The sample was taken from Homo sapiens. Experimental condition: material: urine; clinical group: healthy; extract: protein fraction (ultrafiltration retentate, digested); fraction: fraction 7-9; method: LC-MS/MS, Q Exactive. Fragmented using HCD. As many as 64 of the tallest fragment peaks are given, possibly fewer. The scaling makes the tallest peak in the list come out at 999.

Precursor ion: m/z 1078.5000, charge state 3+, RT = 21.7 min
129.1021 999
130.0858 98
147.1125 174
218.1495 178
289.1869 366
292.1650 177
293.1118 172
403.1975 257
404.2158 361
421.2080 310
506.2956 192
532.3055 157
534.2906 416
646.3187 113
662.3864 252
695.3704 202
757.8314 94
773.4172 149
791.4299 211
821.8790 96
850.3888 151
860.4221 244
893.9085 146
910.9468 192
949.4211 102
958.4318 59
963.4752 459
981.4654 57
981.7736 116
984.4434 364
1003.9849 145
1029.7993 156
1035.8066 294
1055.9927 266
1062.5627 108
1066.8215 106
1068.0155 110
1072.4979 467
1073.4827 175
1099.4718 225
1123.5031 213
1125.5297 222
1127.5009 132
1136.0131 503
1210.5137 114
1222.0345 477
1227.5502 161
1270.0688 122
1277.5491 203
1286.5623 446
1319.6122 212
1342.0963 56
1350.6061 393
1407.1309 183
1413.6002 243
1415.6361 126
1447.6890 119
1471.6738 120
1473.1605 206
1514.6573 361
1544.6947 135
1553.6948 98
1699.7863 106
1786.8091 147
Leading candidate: KYEIKEGDC(+57.02)PVQSGKTWQDC(+57.02)EYKDAAK (99%)
PTMs: carbamidomethylation on C9 and carbamidomethylation on C20
Chemical formula: C139H213N37O48S2
Calculated mass: 3232.4805 Da
Error: -0.7 ppm
Intensity explained: 90%
Bonds covered: 22 of 26
Protein match: Kininogen-1 (KNG1, P01042)
Protein's organism: Homo sapiens
Precursor neutral mass: 3232.478 Da
Order not fixed by the main ion series: G7-D8, P10-Q12, C20-E21
Fragment ions:
- 129.1021: y1-H2O
- 1136.0131: y19^2+
- 1222.0345: y21^2+
- 1072.4979: prec-H2O^3+
- 963.4752: b8
- 1286.5623: y22^2+
- 534.2906: b4
- 1350.6061: y23^2+
- 289.1869: y3
- 984.4434: y8
- 404.2158: y4
- 1514.6573: y12
- 421.2080: b3
- 1035.8066: y26^3+
- 1055.9927: y18^2+
- 403.1975: b3-H2O
- 662.3864: b5
- 860.4221: b15^2+
- 1413.6002: y11
- 1099.4718: y9
- 1125.5297: b19^2+
- 1123.5031: b9
- 791.4299: b6
- 1473.1605: b24^2+
- 1277.5491: y22-H2O^2+
- 695.3704: y6
- 910.9468: b16^2+
- 506.2956: a4
- 1407.1309: y24^2+
- 218.1495: y2
- 292.1650: b2
- 147.1125: y1
- 293.1118: YE internal
- 532.3055: y5
- 850.3888: y14^2+
- 773.4172: b6-H2O
- 1786.8091: y15
- 893.9085: y15^2+
- 1003.9849: b17^2+
- 1544.6947: y26-NH3^2+
- 1127.5009: y19-NH3^2+
- 1415.6361: b23^2+
- 1270.0688: b21^2+
- 1471.6738: y25^2+
- 1447.6890: b12
- 1210.5137: y10-NH3
- 1068.0155: b18^2+
- 1699.7863: y14
- 949.4211: y16-NH3^2+
- 130.0858: y1-NH3
- 821.8790: y13^2+
- 757.8314: y12^2+
- 1342.0963: y23-NH3^2+